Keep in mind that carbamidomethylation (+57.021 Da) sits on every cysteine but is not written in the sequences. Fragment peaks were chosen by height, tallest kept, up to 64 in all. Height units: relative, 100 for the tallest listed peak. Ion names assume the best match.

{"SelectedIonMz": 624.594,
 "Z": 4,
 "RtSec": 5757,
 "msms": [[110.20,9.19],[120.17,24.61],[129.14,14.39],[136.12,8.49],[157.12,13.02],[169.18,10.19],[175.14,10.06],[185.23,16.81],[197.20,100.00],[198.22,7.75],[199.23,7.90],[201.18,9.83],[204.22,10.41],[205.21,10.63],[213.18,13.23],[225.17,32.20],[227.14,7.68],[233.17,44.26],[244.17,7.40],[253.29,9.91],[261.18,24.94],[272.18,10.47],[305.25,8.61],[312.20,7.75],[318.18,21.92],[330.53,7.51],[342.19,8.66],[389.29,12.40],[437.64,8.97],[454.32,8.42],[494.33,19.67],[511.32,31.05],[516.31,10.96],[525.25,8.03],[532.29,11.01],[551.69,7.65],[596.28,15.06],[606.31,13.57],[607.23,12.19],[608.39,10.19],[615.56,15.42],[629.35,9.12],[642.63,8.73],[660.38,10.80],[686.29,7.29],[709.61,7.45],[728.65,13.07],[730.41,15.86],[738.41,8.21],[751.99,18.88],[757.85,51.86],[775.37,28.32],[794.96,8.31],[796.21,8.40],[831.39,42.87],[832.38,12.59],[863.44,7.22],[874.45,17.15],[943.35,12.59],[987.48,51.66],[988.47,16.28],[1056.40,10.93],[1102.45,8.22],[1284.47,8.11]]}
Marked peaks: 204.22: y2, 305.25: y3, 532.29: y5, 660.38: y6, 330.53: y6^2, 775.37: y7, 874.45: y8, 987.48: y9, 494.33: y9^2, 1102.45: y10, 551.69: y10^2, 738.41: y13^2, 794.96: y14^2, 863.44: y15^2, 757.85: y21^3, 225.17: b2, 312.20: b3, 454.32: b9^2, 129.14: y1-H2O, 197.20: a2, 110.20: immonium H, 120.17: immonium F, 988.47: y9 iso1
Putative peptide: [Delta:H(2)C(2)]-VVSGGTENHLFLLDLVDKNLTGK [85%]
PTMs: an acetaldehyde adduct on the N-terminus; Cleavages seen: 13 of 22; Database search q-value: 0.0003; Neutral mass: 2494.347 Da; Order not fixed by the main ion series: V1-V2, G4-N8, F11-L13, N19-L20, G22-K23

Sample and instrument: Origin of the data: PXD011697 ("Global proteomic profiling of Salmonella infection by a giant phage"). The sample material stems from Salmonella phage SPN3US. The study asks whether mass spectrometry can characterise the proteome of the giant Salmonella phage SPN3US during liquid infection of Salmonella Typhimurium. Cultures were infected with phage or mock-infected with buffer and sampled at several time points after infection. Whole-cell proteins were separated by SDS-PAGE and each lane was cut into slices for LC-MS/MS. The sample: material: cells; medium: M9CA medium with glucose. Proteolytic enzyme: trypsin. Instrument | Orbitrap Fusion Lumos. Fragments were measured at unit resolution, so match them within 0.5 m/z.